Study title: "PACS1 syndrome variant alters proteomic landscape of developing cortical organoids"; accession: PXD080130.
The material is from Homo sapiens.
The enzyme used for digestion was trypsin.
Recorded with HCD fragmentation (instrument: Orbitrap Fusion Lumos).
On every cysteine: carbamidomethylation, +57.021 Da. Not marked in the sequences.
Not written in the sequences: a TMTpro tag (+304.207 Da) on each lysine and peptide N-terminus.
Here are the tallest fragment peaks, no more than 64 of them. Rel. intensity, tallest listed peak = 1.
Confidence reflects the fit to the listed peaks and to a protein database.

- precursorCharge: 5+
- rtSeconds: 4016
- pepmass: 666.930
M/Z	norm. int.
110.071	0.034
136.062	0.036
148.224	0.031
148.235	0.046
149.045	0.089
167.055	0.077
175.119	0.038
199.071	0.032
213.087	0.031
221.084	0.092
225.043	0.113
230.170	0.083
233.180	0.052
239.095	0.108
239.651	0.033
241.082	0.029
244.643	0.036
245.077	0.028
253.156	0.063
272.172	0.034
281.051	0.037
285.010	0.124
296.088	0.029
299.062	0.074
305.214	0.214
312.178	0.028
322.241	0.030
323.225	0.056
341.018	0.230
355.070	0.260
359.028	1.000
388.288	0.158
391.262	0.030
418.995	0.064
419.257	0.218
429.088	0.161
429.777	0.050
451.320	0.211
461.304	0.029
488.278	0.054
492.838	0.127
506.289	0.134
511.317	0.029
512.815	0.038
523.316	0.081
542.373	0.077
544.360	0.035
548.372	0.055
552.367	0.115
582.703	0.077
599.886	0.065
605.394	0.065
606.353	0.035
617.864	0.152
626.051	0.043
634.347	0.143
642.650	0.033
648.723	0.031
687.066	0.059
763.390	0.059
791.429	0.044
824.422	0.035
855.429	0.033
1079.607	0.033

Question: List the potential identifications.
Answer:
#1 NSQEDS[Phospho]EDS[Phospho]EDKDVKTK (99%)

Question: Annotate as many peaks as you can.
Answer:
- 451.320: y(1)+
- 552.367: y(2)+
- 492.838: y(3)++
- 542.373: y(4)++
- 599.886: y(5)++
- 544.360: y(6)+++
- 582.703: y(7)+++
- 419.257: b(1)+
- 506.289: b(2)+
- 634.347: b(3)+
- 763.390: b(4)+
- 488.278: b(2)-H2O+
- 391.262: a(1)+
- 606.353: a(3)+
- 305.214: intact tag

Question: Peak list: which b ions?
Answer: b1, b2, b3 and b4.